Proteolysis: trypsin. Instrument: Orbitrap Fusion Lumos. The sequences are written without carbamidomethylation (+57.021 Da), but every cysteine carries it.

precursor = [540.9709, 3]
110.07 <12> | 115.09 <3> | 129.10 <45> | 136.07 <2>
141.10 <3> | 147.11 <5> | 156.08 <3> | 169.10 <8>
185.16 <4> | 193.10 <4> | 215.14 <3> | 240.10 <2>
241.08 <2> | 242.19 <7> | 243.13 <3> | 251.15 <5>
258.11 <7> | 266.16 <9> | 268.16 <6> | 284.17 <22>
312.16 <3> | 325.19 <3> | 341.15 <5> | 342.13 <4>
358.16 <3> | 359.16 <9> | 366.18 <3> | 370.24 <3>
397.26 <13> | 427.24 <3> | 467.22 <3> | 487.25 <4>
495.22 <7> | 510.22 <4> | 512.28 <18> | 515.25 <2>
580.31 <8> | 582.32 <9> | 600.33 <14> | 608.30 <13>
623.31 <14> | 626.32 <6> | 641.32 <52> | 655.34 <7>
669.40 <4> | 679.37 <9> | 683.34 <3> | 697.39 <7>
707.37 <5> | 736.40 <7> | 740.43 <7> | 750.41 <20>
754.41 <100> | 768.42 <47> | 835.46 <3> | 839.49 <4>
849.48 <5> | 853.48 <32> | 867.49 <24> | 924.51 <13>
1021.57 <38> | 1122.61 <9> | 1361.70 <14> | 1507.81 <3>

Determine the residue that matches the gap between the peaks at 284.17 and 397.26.
Observed difference: 113.09. Matching residue: leucine or isoleucine (L/I). Residue mass: 113.08.

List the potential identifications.
1) LKQETPAVLEDLHK (0.99)

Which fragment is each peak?
immonium H = 110.07 | y(1)-H2O = 129.10 | internal PA-CO = 141.10 | y(1) = 147.11 | internal PA = 169.10 | internal LE-CO = 215.14 | internal QE-H2O = 240.10 | b(2) = 242.19 | internal LE = 243.13 | internal LH = 251.15 | internal QE = 258.11 | y(2)-H2O = 266.16 | internal PAV = 268.16 | y(2) = 284.17 | y(5)-H2O++ = 312.16 | internal QET-H2O = 341.15 | internal LED = 358.16 | internal QET = 359.16 | internal DLH = 366.18 | b(3) = 370.24 | y(3) = 397.26 | y(7)++ = 427.24 | internal KQET = 487.25 | internal EDLH = 495.22 | y(4) = 512.28 | b(5)-H2O = 582.32 | b(5) = 600.33 | y(5)-H2O = 623.31 | y(5) = 641.32 | b(6)-H2O = 679.37 | b(6) = 697.39 | y(6)-H2O = 736.40 | a(7) = 740.43 | b(7)-H2O = 750.41 | y(6) = 754.41 | b(7) = 768.42 | y(7)-H2O = 835.46 | a(8) = 839.49 | b(8)-H2O = 849.48 | y(7) = 853.48 | b(8) = 867.49 | y(8) = 924.51 | y(9) = 1021.57 | y(10) = 1122.61 | y(12)-H2O = 1361.70 | y(13) = 1507.81

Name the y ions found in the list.
y1, y2, y3, y4, y5, y6, y7, y8, y9, y10 and y13.